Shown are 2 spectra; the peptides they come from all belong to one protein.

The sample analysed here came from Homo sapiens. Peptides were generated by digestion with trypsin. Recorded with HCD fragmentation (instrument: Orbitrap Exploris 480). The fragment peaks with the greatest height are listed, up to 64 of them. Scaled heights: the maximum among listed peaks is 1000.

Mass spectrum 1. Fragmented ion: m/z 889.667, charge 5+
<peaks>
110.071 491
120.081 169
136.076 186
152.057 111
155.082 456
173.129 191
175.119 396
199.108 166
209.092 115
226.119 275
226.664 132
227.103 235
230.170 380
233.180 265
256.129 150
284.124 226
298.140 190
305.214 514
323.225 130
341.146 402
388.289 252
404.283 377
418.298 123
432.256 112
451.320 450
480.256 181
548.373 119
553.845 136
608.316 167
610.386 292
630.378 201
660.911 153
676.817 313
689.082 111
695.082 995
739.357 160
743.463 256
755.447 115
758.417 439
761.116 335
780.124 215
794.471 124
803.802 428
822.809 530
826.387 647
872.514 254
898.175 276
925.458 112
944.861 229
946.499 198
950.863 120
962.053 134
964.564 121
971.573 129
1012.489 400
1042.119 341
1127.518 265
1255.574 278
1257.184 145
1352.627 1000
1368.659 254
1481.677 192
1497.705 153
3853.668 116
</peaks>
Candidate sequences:
* [TMTpro]-GTK[TMTpro]GPGITGTK[TMTpro]GDPTGAGPEASLEPGADSVSMQAFSR, probability 0.99
Marked peaks:
- immonium F, 120.081
- int GP, 155.082
- y1, 175.119
- int PT, 199.108
- int PE-H2O, 209.092
- int AGP, 226.119
- int PE, 227.103
- int PTG, 256.129
- int GPE, 284.124
- int PEA, 298.140
- whole tag, 305.214
- int PGAD, 341.146
- y4, 480.256
- b6 2+, 553.845
- y5, 608.316
- b7 2+, 610.386
- b8 2+, 660.911
- y13 2+, 676.817
- b13 3+, 695.082
- y6, 739.357
- b15 3+, 761.116
- b16 3+, 780.124
- b17 3+, 803.802
- b18 3+, 822.809
- y7, 826.387
- b20 3+, 898.175
- y8, 925.458
- b22 3+, 950.863
- y9, 1012.489
- b13 2+, 1042.119
- y10, 1127.518
- y12, 1255.574
- y13, 1352.627
- y14, 1481.677

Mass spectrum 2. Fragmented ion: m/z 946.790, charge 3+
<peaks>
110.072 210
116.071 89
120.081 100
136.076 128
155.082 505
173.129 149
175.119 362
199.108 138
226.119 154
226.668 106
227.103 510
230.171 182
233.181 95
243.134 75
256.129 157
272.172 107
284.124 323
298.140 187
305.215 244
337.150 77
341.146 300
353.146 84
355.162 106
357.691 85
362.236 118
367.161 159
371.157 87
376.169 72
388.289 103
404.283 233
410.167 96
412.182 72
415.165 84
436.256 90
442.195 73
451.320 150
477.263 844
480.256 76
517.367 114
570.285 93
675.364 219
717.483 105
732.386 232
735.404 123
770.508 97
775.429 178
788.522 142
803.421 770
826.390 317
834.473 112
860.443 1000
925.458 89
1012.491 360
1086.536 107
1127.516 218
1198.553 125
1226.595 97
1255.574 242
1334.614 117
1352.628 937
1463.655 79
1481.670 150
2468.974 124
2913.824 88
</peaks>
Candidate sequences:
* [TMTpro]-GDPTGAGPEASLEPGADSVSMQAFSR, probability 0.99
Marked peaks:
- immonium F, 120.081
- int GP, 155.082
- y1, 175.119
- int PT, 199.108
- int AGP, 226.119
- int PE, 227.103
- int LE, 243.134
- int PTG, 256.129
- int GPE, 284.124
- int PEA, 298.140
- whole tag, 305.215
- int PGAD, 341.146
- int AGPE, 355.162
- b1, 362.236
- int DPTG, 371.157
- b2, 477.263
- y4, 480.256
- b4, 675.364
- b5, 732.386
- a6, 775.429
- b6, 803.421
- y7, 826.390
- b7, 860.443
- y8, 925.458
- y9, 1012.491
- b9, 1086.536
- y10, 1127.516
- y11, 1198.553
- b11-H2O, 1226.595
- y12, 1255.574
- y13-H2O, 1334.614
- y13, 1352.628
- y14-H2O, 1463.655
- y14, 1481.670

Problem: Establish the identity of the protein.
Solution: RNA-binding protein 10 (RBM10, P98175).

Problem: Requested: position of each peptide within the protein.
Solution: GTKGPGITGTKGDPTGAGPEASLEPGADSVSMQAFSR (462-498), GDPTGAGPEASLEPGADSVSMQAFSR (473-498).

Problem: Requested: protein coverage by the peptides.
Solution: Of 930 residues, they cover 37 (4%).